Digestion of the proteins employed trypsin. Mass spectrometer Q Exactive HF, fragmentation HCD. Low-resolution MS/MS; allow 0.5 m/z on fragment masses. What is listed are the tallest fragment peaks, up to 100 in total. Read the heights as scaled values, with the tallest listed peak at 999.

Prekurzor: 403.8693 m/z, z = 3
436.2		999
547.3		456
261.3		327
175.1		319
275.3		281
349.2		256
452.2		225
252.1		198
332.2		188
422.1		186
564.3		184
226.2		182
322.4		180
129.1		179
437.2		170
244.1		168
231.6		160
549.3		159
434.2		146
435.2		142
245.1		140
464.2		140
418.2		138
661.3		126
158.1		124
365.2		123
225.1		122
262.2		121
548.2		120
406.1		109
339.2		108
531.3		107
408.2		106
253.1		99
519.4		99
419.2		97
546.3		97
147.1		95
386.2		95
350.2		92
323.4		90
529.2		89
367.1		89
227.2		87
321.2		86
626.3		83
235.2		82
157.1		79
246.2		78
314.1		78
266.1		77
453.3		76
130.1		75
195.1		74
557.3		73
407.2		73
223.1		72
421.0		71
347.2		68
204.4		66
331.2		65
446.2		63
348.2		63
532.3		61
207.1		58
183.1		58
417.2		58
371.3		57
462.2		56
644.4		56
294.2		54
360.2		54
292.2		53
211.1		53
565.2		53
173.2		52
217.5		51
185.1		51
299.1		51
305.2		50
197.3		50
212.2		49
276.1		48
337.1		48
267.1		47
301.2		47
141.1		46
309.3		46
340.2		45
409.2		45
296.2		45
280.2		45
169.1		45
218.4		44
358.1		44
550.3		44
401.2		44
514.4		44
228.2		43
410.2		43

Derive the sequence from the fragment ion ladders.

Charge 3+ and m/z 403.8693 put the neutral mass of the precursor at 1208.586 Da.

Beginning at water plus a proton (19.018), read the y ions from the C-terminus:
y1 175.1: +156.1 = R
y2 262.2: +87.1 = S
y3 349.2: +87.0 = S
y4 436.2: +87.0 = S
y5 564.3: +128.1 = K/Q
y6 661.3: +97.0 = P
Subtracting the last y ion from MH+: 548.3 = a stretch that the mass alone does not identify

The b ions, taken from the N-terminus, build up from a proton (1.007):
b? 365.2: +364.2 = a stretch that the mass alone does not identify
b? 452.2: +87.0 = S
b? 549.3: +97.1 = P

From these steps alone: <364.2>SPP(K/Q)SSSR.

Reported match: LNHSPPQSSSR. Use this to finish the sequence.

364.2: LNH, 364.186 by calculation
Its calculated mass is 1208.590 Da, and the precursor gives 1208.586.

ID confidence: 99%
Fragment matches: y_4 (436.2), y_5-NH3 (547.3), y_1 (175.1), b_5++ (275.3), y_3 (349.2), b_4 (452.2), y_5 (564.3), y_4 isotope (437.2), y_2-H2O (244.1), b_5 (549.3), b_4-H2O (434.2), y_4-H2O (418.2), y_6 (661.3), y_1-NH3 (158.1), b_3 (365.2), y_2 (262.2), y_5-NH3 isotope (548.2), b_5-H2O (531.3), b_4 isotope (453.3), b_3-H2O (347.2), y_5 isotope (565.2), b_5 isotope (550.3)